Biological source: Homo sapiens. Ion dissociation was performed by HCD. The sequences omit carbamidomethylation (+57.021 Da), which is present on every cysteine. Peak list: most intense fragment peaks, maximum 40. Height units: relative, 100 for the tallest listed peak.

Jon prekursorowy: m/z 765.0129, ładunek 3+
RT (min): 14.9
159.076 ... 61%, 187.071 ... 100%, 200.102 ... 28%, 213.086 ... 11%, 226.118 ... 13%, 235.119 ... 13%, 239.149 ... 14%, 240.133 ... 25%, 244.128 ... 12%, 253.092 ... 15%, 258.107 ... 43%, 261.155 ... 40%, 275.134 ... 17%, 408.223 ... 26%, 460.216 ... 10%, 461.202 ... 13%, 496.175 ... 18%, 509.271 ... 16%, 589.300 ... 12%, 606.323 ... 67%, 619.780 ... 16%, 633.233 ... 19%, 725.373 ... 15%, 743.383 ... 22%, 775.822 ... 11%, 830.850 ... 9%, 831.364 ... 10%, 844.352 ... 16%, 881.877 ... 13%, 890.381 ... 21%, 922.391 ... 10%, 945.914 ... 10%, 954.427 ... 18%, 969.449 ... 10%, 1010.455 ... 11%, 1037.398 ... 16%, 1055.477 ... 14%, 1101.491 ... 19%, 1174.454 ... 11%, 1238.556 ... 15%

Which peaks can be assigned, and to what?
b2 at 187.071 | y5 at 606.323 | a2 at 159.076 | b3 at 258.107 | y2 at 261.155 | internal AQ at 200.102 | y3 at 408.223 | y6 at 743.383 | y15++ at 890.381 | y9 at 1101.491 | y16++ at 954.427 | internal HDQD at 496.175 | y4 at 509.271 | y10++ at 619.780 | b15++ at 844.352 | y6-H2O at 725.373 | y10 at 1238.556 | internal HD at 253.092 | b10 at 1055.477 | y15-NH3++ at 881.877 | internal HP at 235.119 | y5-NH3 at 589.300 | y2-NH3 at 244.128 | b14++ at 775.822 | y8-NH3 at 969.449 | y16-NH3++ at 945.914 | internal PTFN at 460.216 | y14-H2O++ at 830.850

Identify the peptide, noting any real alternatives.
DAAQKTDTSHHDQDHPTFNK
P(correct): 0.99